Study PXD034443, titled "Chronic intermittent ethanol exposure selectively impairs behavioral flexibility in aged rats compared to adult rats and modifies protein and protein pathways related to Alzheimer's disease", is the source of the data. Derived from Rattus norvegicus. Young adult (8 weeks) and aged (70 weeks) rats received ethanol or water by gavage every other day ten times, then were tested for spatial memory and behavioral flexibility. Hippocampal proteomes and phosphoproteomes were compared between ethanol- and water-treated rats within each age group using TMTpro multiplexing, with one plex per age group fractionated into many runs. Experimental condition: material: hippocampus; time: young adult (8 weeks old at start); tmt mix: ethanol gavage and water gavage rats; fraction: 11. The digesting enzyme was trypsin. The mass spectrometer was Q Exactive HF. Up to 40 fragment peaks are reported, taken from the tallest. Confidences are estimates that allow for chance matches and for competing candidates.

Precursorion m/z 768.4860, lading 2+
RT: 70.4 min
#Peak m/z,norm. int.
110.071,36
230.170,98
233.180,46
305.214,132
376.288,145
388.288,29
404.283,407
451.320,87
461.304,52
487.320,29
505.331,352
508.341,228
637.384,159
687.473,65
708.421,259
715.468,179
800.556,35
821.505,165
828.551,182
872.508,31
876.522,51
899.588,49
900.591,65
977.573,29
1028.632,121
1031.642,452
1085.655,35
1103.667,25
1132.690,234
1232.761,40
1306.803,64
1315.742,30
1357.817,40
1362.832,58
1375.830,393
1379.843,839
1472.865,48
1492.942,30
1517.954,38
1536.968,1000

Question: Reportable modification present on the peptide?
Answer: Yes. What should be reported: a TMTpro tag on the N-terminus and a TMTpro tag on K9.

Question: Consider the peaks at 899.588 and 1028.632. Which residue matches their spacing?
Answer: The separation is 129.044, consistent with glutamate (E) at residue mass 129.043.

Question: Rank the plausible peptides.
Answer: (tmtpro)-VTPLLAEGK(tmtpro)
Estimated probability: 0.99

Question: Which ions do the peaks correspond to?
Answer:
1031.642	y7
404.283	b1
505.331	b2
708.421	y4
1132.690	y8
508.341	y2
828.551	b5
715.468	b4
821.505	y5
637.384	y3
376.288	a1
305.214	intact tag
1028.632	b7
451.320	y1
687.473	a4
899.588	b6
800.556	a5
1085.655	b8
487.320	b2-H2O